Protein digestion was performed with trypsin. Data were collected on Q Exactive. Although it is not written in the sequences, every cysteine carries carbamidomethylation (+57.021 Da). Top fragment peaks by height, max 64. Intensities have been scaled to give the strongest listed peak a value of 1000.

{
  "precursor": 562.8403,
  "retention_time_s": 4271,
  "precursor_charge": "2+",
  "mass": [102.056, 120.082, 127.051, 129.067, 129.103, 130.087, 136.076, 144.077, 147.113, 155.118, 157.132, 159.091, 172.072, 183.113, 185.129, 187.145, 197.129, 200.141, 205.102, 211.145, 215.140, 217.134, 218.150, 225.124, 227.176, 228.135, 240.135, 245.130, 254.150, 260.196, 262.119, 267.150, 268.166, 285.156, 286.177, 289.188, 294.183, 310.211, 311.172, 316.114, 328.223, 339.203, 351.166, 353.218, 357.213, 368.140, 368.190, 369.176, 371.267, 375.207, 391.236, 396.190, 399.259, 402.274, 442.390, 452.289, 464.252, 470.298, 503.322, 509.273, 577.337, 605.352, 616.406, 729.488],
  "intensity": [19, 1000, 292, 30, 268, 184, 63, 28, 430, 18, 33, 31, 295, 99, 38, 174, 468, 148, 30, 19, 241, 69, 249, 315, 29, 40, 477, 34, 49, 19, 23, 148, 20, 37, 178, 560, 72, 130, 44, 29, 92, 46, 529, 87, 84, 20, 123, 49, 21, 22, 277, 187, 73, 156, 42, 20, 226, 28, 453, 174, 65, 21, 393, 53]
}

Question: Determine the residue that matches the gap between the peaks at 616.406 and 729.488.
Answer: That is a gap of 113.082, so it matches leucine or isoleucine (L/I) (residue mass 113.084).

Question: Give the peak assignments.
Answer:
147.113	y1
218.150	y2
289.188	y3
402.274	y4
503.322	y5
616.406	y6
729.488	y7
225.124	b2
396.190	b4
509.273	b5
129.103	y1-H2O
130.087	y1-NH3
200.141	y2-H2O
197.129	a2
254.150	a3
268.166	TIA-H2O internal
285.156	LGN internal
286.177	TIA internal
310.211	IIT-H2O internal
328.223	IIT internal
357.213	TIAA internal
399.259	ITIA internal

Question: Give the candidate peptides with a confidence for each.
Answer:
- [Gln->pyro-Glu]-QLGNIITIAAK 0.99